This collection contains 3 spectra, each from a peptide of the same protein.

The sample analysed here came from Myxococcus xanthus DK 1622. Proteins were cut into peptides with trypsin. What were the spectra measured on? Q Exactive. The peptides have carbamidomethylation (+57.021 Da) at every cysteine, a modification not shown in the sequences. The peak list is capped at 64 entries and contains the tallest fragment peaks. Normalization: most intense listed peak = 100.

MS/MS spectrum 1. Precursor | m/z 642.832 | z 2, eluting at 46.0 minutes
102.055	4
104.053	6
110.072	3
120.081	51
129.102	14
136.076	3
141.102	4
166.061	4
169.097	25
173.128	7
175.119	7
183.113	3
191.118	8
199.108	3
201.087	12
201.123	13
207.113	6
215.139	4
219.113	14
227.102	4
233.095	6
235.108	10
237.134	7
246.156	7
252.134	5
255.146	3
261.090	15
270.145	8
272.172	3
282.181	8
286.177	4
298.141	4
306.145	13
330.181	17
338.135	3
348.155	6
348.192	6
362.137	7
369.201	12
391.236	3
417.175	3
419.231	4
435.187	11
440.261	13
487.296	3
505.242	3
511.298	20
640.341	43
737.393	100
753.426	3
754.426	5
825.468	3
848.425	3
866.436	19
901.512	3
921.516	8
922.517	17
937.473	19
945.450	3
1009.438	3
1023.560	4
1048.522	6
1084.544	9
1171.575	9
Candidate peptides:
1) ISFAEPEAPAPR [0.99]
Peak labels:
  102.055 Imm-E
  120.081 Imm-F
  141.102 int. AP-CO
  169.097 int. AP
  173.128 a2
  175.119 y1
  183.113 b2-H2O
  191.118 int. FA-CO
  199.108 int. EP-CO
  201.087 int. AE
  201.123 b2
  207.113 int. SF-CO
  219.113 int. FA
  227.102 int. EP
  235.108 int. SF
  255.146 y2-NH3
  272.172 y2
  298.141 int. AEP
  306.145 int. SFA
  330.181 b3-H2O
  348.155 int. FAE
  348.192 b3
  369.201 y7^2
  391.236 a4
  419.231 b4
  435.187 int. SFAE
  440.261 y4
  511.298 y5
  640.341 y6
  737.393 y7
  848.425 y8-H2O
  866.436 y8
  937.473 y9
  1084.544 y10
  1171.575 y11

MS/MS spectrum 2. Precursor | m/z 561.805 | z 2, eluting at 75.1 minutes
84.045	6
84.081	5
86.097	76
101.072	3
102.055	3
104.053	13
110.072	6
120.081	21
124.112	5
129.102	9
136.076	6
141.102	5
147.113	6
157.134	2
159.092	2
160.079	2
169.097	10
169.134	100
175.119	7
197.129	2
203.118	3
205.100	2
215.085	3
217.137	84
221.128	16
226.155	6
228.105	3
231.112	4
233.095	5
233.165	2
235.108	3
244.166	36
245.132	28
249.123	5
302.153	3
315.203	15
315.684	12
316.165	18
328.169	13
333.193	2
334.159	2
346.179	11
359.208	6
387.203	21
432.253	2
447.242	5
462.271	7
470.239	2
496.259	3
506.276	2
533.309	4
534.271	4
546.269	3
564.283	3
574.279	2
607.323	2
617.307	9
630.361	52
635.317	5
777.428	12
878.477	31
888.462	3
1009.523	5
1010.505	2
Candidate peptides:
1) LMTFPAFAPK [0.99]
Peak labels:
  84.081 Imm-K-NH3
  86.097 Imm-L/I
  104.053 Imm-M
  120.081 Imm-F
  129.102 y1-H2O
  141.102 int. PA-CO
  147.113 y1
  169.097 int. PA
  205.100 int. MT-CO
  215.085 int. MT-H2O
  217.137 a2
  221.128 int. TF-CO
  226.155 y2-H2O
  231.112 int. TF-H2O
  233.095 int. MT
  244.166 y2
  245.132 b2
  249.123 int. TF
  315.203 y3
  315.684 y6^2
  316.165 int. FPA
  328.169 b3-H2O
  346.179 b3
  387.203 int. PAFA
  462.271 y4
  496.259 y9-H2O^2
  533.309 y5
  630.361 y6
  777.428 y7
  878.477 y8
  1009.523 y9

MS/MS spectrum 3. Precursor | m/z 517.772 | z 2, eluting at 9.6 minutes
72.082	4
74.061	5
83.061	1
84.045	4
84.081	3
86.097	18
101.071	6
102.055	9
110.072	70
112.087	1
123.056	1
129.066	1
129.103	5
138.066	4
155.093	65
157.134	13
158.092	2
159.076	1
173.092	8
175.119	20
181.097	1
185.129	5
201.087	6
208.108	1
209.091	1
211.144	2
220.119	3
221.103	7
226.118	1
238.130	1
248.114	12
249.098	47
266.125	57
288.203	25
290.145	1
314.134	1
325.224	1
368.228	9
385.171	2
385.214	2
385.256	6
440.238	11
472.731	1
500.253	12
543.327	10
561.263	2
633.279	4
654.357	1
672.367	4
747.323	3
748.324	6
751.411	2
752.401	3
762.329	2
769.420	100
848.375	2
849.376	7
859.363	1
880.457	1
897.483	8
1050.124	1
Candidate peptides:
1) HQPESAPLR [0.99]
Peak labels:
  84.045 Imm-E-H2O
  86.097 Imm-L/I
  101.071 Imm-Q
  102.055 Imm-E
  110.072 Imm-H
  112.087 Imm-R-NH3
  158.092 y1-NH3
  159.076 int. SA
  175.119 y1
  211.144 int. PL
  226.118 int. QP
  238.130 a2
  248.114 b2-H2O
  249.098 b2-NH3
  266.125 b2
  288.203 y2
  314.134 int. PES
  368.228 y3-NH3
  385.171 int. PESA
  385.214 y7^2
  385.256 y3
  440.238 y8-H2O^2
  543.327 y5
  654.357 y6-H2O
  672.367 y6
  751.411 y7-H2O
  752.401 y7-NH3
  769.420 y7
  880.457 y8-NH3
  897.483 y8

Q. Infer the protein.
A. S-adenosyl-L-methionine: L-methionine S-methyltransferase (MXAN_1123, Q1DD90).

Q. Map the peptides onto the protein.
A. HQPESAPLR (44-52), ISFAEPEAPAPR (604-615), LMTFPAFAPK (631-640).

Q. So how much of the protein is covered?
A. The sequence coverage is 31 of 1031 residues, equal to 3%.